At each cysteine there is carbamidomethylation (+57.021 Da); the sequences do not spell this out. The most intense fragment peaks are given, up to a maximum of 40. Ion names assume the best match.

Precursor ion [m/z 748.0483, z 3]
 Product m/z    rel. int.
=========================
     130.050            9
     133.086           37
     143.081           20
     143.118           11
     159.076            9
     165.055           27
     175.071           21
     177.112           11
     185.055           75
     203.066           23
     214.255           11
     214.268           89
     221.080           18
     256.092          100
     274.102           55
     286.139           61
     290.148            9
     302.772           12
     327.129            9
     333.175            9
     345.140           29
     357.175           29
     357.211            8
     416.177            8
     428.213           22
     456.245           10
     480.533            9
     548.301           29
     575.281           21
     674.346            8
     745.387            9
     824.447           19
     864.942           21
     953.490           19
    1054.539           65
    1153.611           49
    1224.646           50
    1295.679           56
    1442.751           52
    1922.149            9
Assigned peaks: 143.081 (internal AA), 159.076 (internal SA), 175.071 (a2), 185.055 (b2-H2O), 203.066 (b2), 256.092 (b3-H2O), 274.102 (b3), 286.139 (internal AVD), 290.148 (internal FAA), 327.129 (b4-H2O), 333.175 (y3), 345.140 (b4), 357.175 (internal AAVD), 416.177 (b5), 548.301 (y5), 824.447 (y7), 953.490 (y8), 1054.539 (y9), 1153.611 (y10), 1224.646 (y11), 1295.679 (y12), 1442.751 (y13)
Rank 1: DSAAAVDAVFAAVTEYLSKGEK
Reliability: 99%
Other possibilities: none
PTMs: none; Calculated monoisotopic mass: 2241.1165 Da; Precursor error: +2.9 ppm; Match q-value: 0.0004

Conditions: The digest was prepared with trypsin. Note that the instrument was Q Exactive.